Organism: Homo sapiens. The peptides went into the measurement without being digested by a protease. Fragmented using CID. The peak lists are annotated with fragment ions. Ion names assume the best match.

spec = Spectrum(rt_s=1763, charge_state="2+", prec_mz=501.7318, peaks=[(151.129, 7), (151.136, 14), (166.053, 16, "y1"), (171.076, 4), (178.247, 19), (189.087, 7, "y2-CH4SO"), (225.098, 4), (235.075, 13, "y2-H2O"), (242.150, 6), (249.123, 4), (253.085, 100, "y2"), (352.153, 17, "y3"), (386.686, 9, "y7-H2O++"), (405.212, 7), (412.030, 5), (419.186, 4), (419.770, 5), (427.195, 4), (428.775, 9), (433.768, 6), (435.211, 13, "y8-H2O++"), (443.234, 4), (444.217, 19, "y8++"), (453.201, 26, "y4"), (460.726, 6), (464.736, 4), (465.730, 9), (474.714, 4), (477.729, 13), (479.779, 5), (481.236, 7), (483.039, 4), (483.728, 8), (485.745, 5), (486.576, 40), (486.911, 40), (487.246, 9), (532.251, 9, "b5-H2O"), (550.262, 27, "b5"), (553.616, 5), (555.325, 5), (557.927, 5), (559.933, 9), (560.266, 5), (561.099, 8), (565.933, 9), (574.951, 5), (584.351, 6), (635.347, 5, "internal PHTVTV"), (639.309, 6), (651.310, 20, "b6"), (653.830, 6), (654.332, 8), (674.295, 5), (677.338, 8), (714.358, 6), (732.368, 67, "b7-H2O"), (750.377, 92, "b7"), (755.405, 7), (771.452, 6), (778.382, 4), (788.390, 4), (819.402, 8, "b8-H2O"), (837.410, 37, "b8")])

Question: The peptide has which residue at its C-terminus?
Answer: Methionine, symbol M.

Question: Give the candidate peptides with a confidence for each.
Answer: DPHTVTVSM[+15.9949] (0.99)

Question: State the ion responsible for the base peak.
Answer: m/z 253.085 is due to y2, that is, the last 2 residues (SM), charge 1+.

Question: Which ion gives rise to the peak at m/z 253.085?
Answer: The peak at m/z 253.085 comes from y2, that is, the last 2 residues (SM), charge 1+.